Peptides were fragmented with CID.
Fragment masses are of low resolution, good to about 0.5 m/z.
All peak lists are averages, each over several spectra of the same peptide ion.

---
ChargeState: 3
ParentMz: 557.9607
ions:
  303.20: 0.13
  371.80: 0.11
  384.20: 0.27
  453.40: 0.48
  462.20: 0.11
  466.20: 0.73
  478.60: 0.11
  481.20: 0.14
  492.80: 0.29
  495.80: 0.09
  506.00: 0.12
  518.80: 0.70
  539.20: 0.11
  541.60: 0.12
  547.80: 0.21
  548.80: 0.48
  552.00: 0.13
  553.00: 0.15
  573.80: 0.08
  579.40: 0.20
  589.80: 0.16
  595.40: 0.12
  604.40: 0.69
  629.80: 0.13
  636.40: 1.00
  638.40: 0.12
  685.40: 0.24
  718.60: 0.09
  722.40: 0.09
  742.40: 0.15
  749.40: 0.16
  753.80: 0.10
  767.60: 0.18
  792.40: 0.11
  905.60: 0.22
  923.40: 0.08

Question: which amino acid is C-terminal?
R, arginine.

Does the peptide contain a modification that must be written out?
No, nothing to report.

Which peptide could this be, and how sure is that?
LLRDPFYMGLYQR
ID confidence: 99%

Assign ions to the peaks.
- 303.20: y2
- 466.20: y3
- 579.40: y4
- 636.40: y5
- 384.20: y6++
- 595.40: b5
- 742.40: b6
- 371.80: b6++
- 905.60: b7
- 453.40: b7++
- 518.80: b8++
- 685.40: b11++
- 749.40: b12++
- 552.00: precursor-H2O+++

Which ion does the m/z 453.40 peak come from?
The ion observed at m/z 453.40 is b7++. It represents the first 7 residues (LLRDPFY), charge 2+.

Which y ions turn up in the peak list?
y2, y3, y4, y5 and y6.

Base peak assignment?
m/z 636.40: y5, the last 5 residues (GLYQR), charge 1+.

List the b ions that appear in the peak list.
b5, b6, b7, b8, b11 and b12.